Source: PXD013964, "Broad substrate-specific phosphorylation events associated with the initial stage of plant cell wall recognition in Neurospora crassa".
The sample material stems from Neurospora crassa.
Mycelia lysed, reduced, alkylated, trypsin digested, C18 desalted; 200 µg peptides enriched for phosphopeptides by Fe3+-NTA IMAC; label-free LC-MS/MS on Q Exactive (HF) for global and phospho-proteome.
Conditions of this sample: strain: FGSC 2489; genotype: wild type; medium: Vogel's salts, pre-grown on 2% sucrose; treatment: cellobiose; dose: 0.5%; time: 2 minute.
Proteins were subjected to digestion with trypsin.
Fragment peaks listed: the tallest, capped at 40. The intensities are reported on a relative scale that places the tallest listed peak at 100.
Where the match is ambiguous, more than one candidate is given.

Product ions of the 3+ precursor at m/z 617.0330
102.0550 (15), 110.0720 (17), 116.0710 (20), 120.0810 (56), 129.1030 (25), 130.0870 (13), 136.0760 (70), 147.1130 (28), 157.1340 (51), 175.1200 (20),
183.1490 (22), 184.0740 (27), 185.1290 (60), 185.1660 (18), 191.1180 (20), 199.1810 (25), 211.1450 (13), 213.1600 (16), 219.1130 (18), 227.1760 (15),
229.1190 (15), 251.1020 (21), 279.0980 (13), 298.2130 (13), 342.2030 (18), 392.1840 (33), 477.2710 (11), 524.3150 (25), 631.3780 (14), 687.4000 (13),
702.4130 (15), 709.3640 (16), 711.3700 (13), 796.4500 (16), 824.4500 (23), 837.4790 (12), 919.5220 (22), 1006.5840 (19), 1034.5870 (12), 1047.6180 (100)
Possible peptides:
  LAIIDYIPLLASQLGVK with a sodium ion in place of a proton (+21.982 Da); the site is not settled | 90%
Protein: Protein phosphatase PP2A regulatory subunit A (NCU00488, A7UVV2); Protein's organism: Neurospora crassa
Annotated peaks:
- y1 +K, 147.1130
- y6, 631.3780
- y7 +A, 702.4130
- b2 +LA, 185.1290
- b3 +I, 298.2130
- b6 +ID[+21.9819]Y, 711.3700
- b7 +I, 824.4500
- b9 +PL, 1034.5870
- y1-H2O, 129.1030
- y1-NH3, 130.0870
- a2, 157.1340
- Y immonium, 136.0760